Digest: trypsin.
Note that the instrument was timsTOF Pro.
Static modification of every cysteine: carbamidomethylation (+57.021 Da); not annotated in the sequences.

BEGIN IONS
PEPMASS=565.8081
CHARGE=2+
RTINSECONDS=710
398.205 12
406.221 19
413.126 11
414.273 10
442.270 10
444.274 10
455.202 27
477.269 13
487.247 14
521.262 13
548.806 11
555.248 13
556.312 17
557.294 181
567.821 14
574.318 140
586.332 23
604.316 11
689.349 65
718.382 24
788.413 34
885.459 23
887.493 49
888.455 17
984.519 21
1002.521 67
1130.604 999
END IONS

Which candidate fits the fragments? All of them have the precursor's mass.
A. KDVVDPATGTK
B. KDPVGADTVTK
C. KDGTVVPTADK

Option A: KDVVDPATGTK.

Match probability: 0.99
Matched peaks:
477.269,y_5
574.318,y_6
689.349,y_7
788.413,y_8
887.493,y_9
1002.521,y_10
442.270,b_4
557.294,b_5
984.519,b_10
556.312,y_6-H2O
414.273,a_4
1130.604,parent